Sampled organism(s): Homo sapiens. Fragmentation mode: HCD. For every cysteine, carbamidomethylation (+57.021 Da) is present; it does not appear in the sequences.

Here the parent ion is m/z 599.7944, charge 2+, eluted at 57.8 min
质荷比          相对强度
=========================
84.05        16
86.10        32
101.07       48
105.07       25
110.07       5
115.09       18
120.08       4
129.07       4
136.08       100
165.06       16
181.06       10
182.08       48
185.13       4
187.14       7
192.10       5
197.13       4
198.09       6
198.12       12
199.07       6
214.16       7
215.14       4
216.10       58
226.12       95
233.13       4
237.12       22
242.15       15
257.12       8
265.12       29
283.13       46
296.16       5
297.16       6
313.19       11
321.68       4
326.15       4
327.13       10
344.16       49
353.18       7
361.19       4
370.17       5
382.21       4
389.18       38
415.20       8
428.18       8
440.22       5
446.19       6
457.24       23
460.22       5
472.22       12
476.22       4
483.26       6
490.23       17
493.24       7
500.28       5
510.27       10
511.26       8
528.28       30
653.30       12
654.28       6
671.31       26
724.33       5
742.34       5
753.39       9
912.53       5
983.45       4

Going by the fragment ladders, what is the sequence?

Precursor m/z 599.7944 at 2+ works out to 1197.574 Da neutral mass.

The y series goes from the C-terminus, and its starting value is water plus a proton (19.018):
y1 182.08: +163.06 = Y
y2 283.13: +101.05 = T
y3 446.19: +163.06 = Y
y5 671.31: +225.12 = possibly P + Q
y6 742.34: +71.03 = A
Gap from the last y ion to MH+: 456.24 = an unread stretch

b fragments, read from the N-terminus, starting with one proton (1.007):
b2 216.10: +215.09 = possibly N + T, or Q + S
b3 344.16: +128.06 = Q
b4 457.24: +113.08 = L/I
b5 528.28: +71.04 = A
b7 753.39: +225.11 = possibly P + Q
Taking water and the last b ion from MH+ leaves 427.18 = an unread stretch

Result: <gap 215.09>QLA<gap 225.11>YTY, incomplete where a mass is shown. Mass does not tell L from I, so L stands for either.

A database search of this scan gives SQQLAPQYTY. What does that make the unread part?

215.09 = SQ (calculated 215.091)
225.11 = PQ (calculated 225.111)
Whole peptide: calculated 1197.567 Da, measured 1197.574.

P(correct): 99%
Fragment ions: y1 182.08; y2 283.13; y3 446.19; y5 671.31; y6 742.34; b2 216.10; b3 344.16; b4 457.24; b5 528.28; b7 753.39; y2-H2O 265.12; y3-H2O 428.18; y5-H2O 653.30; y5-NH3 654.28; y6-H2O 724.33; b2-H2O 198.09; b2-NH3 199.07; b3-H2O 326.15; b3-NH3 327.13; b4-NH3 440.22; b5-H2O 510.27; b5-NH3 511.26; a5 500.28; int. LA 185.13; int. PQ-CO 198.12; int. QL-CO 214.16; int. PQ 226.12; int. QL 242.15; int. QQ 257.12; int. APQ 297.16; int. QLA 313.19; int. PQY 389.18; int. APQY 460.22; int. PQYT 490.23; imm. Q-NH3 84.05; imm. L/I 86.10; imm. Q 101.07; imm. Y 136.08